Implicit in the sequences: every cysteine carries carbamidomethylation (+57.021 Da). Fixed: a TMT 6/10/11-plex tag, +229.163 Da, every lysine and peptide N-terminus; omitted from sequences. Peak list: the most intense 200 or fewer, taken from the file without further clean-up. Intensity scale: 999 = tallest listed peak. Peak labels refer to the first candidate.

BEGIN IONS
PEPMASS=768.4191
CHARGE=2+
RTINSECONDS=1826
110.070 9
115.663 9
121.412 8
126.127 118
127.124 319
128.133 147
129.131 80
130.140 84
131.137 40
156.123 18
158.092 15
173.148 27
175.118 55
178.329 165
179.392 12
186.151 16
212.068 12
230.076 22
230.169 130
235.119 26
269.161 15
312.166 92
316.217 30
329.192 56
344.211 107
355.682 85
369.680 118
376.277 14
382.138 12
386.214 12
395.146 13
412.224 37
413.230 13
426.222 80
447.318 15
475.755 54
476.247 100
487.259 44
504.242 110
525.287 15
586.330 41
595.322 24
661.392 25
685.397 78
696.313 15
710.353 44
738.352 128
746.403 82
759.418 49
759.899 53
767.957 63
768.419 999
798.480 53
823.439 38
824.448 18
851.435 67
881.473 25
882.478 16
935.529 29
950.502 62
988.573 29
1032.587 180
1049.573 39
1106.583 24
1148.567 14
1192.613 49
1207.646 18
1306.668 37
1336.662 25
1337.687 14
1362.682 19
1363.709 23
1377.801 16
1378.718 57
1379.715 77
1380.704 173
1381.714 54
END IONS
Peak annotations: 175.118 y1 +R; 329.192 y3 +PG; 487.259 y5 +GT; 586.330 y6 +V; 685.397 y7 +V; 798.480 y8 +I; 935.529 y9 +H; 1032.587 y10 +P; 1192.613 y11 +C; 344.211 b1 +N; 504.242 b2 +C; 738.352 b4 +PH; 851.435 b5 +I; 950.502 b6 +V; 475.755 b6++; 1049.573 b7 +V; 525.287 b7++; 1106.583 b8 +G; 1207.646 b9 +T; 158.092 y1-NH3; 312.166 y3-NH3; 412.224 y4-H2O; 595.322 b9-H2O++; 316.217 a1; 476.247 a2; 710.353 a4; 823.439 a5; 759.418 parent-H2O++; 759.899 parent-NH3++; 768.419 parent++; 235.119 internal PH; 395.146 internal CPH; 110.070 imm. H; 230.169 tag ion; 126.127 reporter; 127.124 reporter; 128.133 reporter; 129.131 reporter; 130.140 reporter; 131.137 reporter; 413.230 y4-H2O iso1; 824.448 a5 iso1
Leading candidate: NCPHIVVGTPGR (0.99)
Modifications: only the fixed ones; Elemental formula: C63[13C]4H111N20[15N]O18S; Calculated monoisotopic mass: 1534.8241 Da; Share of listed intensity explained: 72%; Source protein: Spliceosome RNA helicase DDX39B (DDX39B, Q13838); Protein positions: 164-175; Species: Homo sapiens; Order taken from the database: P10-G11

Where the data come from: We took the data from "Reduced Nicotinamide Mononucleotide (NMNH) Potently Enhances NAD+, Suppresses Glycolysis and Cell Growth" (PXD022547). Derived from Homo sapiens. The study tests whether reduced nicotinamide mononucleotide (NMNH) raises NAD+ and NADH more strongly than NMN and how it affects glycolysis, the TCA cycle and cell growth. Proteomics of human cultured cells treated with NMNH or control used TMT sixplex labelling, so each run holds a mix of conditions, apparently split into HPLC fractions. Sample details: material: cultured cells. Proteolysis: trypsin. The peptide ions were fragmented by HCD; the mass spectrometer was Orbitrap Fusion Lumos.